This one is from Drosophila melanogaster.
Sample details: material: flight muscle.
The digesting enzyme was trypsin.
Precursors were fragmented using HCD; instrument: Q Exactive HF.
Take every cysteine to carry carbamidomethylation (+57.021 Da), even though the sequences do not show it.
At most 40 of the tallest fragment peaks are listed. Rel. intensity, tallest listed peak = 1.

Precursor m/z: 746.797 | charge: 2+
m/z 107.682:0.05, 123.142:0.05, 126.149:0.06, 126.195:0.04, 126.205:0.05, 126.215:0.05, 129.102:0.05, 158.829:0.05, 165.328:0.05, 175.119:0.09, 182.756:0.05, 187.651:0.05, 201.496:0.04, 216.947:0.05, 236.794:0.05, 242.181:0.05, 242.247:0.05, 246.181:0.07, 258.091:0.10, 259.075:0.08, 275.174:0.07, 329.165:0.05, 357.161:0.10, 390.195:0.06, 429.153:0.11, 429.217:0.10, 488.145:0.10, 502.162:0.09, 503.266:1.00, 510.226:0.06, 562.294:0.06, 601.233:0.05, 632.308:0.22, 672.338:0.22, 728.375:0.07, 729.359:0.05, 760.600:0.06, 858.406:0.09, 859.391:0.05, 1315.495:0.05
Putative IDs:
1. EM(+15.99)NDEGEGPQDQK - good
Modified residues: oxidation on M2
Formula: C57H89N17O28S
Monoisotopic mass: 1491.5784 Da
Share of listed intensity explained: 18%
From protein: Bancal protein (HnRNP-K, Q7KHL0)
Protein positions: 4-16
Neutral mass: 1491.579 Da
Peak labels: 129.102 is y1-H2O | 259.075 is b2-H2O | 275.174 is y2 | 390.195 is y3 | 488.145 is b4-H2O | 672.338 is y6 | 858.406 is y8